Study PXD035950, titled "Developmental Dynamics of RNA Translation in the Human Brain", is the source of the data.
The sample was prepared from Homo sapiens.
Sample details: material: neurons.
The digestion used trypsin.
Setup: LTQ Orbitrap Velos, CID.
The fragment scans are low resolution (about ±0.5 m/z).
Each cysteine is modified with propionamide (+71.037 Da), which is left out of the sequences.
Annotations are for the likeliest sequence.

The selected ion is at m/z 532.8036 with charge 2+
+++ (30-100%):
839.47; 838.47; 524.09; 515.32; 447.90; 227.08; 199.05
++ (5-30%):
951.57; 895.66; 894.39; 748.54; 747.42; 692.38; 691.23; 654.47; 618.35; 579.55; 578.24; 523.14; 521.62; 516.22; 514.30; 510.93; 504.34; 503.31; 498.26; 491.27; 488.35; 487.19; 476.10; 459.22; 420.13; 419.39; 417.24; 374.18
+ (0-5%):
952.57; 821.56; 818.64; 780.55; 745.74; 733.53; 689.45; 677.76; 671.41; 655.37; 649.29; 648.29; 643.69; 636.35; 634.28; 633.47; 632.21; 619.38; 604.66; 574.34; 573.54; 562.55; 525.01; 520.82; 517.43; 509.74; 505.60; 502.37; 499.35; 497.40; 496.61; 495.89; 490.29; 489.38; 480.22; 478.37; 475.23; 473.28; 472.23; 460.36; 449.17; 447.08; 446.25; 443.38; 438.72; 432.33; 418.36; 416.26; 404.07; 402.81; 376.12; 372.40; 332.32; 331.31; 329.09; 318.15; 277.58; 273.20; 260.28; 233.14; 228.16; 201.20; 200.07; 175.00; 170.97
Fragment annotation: y3 +QTK = 376.12, y4 +D = 491.27, y5 +S = 578.24, y6 +L = 691.23, y7 +F = 838.47, y7++ = 420.13, y8 +I = 951.57, b2 +II = 227.08, b3 +F = 374.18, b4 +L = 487.19, b5 +S = 574.34, b6 +D = 689.45, b6-H2O = 671.41, a2 = 199.05, a4 = 459.22, parent-H2O++ = 524.09, y6 isotope = 692.38, y7 isotope = 839.47, y8 isotope = 952.57
Best match: IIFLSDQTK
Match confidence: 0.99
Modified residues: none | Precursor error: +1.2 ppm | Protein's organism: Homo sapiens | Termini: one end was not made by the enzyme | Residues whose order the peaks leave open: Q7-K9